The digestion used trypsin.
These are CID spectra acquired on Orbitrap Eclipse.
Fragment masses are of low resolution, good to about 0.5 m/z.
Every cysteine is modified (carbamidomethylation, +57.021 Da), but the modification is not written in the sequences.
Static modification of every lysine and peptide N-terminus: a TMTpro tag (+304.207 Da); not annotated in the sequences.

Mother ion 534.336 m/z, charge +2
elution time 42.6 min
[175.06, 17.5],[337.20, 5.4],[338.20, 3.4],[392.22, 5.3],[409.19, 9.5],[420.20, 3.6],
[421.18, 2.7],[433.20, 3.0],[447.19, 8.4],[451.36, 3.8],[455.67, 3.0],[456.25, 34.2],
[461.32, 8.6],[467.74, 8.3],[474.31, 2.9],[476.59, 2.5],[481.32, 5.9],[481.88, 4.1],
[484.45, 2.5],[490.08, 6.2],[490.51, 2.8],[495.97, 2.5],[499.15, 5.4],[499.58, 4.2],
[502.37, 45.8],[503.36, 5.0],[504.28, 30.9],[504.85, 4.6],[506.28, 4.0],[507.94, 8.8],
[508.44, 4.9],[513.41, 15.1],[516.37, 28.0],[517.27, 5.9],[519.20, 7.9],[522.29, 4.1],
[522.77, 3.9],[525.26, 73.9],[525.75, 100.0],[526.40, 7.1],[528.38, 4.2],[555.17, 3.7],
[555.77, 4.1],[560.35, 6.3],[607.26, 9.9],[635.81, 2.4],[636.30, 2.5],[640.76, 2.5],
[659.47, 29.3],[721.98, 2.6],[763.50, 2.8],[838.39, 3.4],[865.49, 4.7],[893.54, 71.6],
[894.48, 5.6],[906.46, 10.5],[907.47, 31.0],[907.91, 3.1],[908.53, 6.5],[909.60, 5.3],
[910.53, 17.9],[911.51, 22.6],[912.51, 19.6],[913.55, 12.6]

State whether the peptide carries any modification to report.
No reportable modification.

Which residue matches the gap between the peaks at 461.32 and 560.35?
gap=99.03; residue=valine (V); residue mass=99.07

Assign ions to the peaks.
y1 +R (175.06); y3 +PH (409.19); y5 +VV (607.26); b2 +GV (461.32); b3 +V (560.35); b4 +V (659.47); b6 +PH (893.54); b6++ (447.19); y3-NH3 (392.22); a2 (433.20); a6 (865.49); precursor-H2O++ (525.75); b6 M+1 (894.48)

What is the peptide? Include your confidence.
GVVVPHR
Est. probability: 95%
Lower-ranked matches: n/a